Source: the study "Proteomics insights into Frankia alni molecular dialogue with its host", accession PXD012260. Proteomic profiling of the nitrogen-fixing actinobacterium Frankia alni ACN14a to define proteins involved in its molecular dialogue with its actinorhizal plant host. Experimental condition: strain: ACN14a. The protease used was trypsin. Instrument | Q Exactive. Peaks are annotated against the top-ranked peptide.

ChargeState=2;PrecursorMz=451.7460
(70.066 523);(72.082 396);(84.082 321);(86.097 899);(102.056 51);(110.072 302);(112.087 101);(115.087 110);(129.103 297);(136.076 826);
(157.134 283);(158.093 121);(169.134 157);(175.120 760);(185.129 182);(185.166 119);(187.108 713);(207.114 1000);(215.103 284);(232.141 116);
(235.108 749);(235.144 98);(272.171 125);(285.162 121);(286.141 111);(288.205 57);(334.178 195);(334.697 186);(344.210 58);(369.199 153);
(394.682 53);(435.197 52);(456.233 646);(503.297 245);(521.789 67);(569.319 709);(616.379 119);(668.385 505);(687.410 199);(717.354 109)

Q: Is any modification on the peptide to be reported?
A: The answer is no.

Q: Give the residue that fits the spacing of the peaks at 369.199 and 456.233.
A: The match is serine (S): gap 87.034, residue mass 87.032.

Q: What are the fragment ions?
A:
175.120  y1
232.141  y2
369.199  y3
456.233  y4
569.319  y5
285.162  y5++
668.385  y6
334.697  y6++
235.108  b2
334.178  b3
158.093  y1-NH3
207.114  a2
72.082  V immonium
86.097  L/I immonium
110.072  H immonium
112.087  R-NH3 immonium
136.076  Y immonium

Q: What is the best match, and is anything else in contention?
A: AYVLSHGR
Estimated confidence: firm

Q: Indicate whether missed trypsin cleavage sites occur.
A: The peptide contains none.

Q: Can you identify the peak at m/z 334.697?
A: Peak at m/z 334.697, assigned y6++: the last 6 residues (VLSHGR), charge 2+.

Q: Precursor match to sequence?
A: Using the theoretical m/z of 451.7458, one obtains an error of +0.5 ppm.